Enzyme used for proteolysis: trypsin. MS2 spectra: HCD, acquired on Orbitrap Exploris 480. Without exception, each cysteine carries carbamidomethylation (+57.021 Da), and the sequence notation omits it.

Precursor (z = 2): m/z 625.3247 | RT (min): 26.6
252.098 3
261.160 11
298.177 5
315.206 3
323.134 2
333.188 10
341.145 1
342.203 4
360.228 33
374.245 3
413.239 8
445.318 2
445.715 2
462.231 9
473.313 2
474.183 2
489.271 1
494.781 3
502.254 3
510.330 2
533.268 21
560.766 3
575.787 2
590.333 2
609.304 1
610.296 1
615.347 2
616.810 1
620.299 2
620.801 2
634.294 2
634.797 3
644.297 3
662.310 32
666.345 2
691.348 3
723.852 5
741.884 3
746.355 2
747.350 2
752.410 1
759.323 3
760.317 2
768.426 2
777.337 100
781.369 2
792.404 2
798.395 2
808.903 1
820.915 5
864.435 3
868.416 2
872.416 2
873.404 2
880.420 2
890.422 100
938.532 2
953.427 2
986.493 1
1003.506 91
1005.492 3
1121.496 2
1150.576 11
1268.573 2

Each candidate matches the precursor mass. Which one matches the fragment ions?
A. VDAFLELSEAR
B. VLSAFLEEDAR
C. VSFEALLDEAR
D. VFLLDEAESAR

D (VFLLDEAESAR). Matches (b and y ions) = 3 for A, 2 for B, 2 for C and 13 for D.

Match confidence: firm, 99%
Peaks accounted for: {"internal-FL": 261.160, "y3": 333.188, "internal-LLD": 342.203, "b3": 360.228, "internal-FLL": 374.245, "a4": 445.318, "y8^2+": 445.715, "y4": 462.231, "b4": 473.313, "internal-FLLD": 489.271, "y9^2+": 502.254, "y5": 533.268, "y10^2+": 575.787, "parent-NH3^2+": 616.810, "y6-H2O": 644.297, "y6": 662.310, "y7-H2O": 759.323, "y7-NH3": 760.317, "y7": 777.337, "y8-H2O": 872.416, "y8": 890.422, "b9-H2O": 986.493, "y9": 1003.506, "y10": 1150.576}